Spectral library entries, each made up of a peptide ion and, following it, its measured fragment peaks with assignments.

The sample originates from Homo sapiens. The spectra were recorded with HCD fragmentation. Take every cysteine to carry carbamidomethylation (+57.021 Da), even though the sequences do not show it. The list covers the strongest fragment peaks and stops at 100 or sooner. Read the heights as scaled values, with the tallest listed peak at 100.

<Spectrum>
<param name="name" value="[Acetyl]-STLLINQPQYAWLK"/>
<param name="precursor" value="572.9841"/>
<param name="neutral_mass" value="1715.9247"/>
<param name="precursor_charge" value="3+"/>
<moz>120.081 129.066 129.103 129.111 130.049 130.086 132.077 136.076 147.113 155.081 156.102 159.091 167.081 171.363 175.118 181.098 183.113 183.150 185.094 185.167 187.144 195.077 198.123 199.180 201.124 208.108 209.056 211.109 211.144 212.104 213.087 215.138 226.082 226.119 227.175 228.134 231.098 243.109 260.197 280.166 283.141 298.176 308.161 316.187 326.171 337.148 341.217 344.182 356.191 363.192 389.184 400.784 410.964 421.190 421.244 446.276 457.263 460.220 502.250 511.285 517.312 555.298 646.296 680.375 791.402 792.418 808.426 820.422 870.434 879.450 905.490 1147.569 1633.855</moz>
<i>67 10 56 6 9 47 38 36 70 6 6 43 9 6 12 8 8 13 9 7 58 28 10 67 16 7 7 8 10 6 96 30 25 48 31 26 34 38 42 54 9 34 61 15 50 7 11 62 11 7 15 6 8 8 50 30 10 29 15 8 15 6 12 40 8 7 8 7 8 7 100 7 8</i>
<assignment>"" "" "y1-H2O+" "" "b1+" "y1-NH3+" "" "Imm-Y" "y1+" "" "" "Imm-W" "" "" "" "" "" "" "" "" "int. TL-CO" "" "int. QP-CO" "int. LL-CO" "" "" "" "" "" "" "b2-H2O+" "int. TL" "" "int. QP" "int. LL" "int. IN" "b2+" "int. NQ" "y2+" "" "" "" "" "a3+" "b3-H2O+" "" "int. LIN" "b3+" "int. INQ" "" "int. PQY" "" "" "int. YAW" "" "y3+" "b4+" "int. PQYA" "" "" "y4+" "" "int. PQYAW" "y5+" "y6-NH3+" "" "y6+" "" "" "" "y7+" "y9+" ""</assignment>
</Spectrum>
How sure: 0.99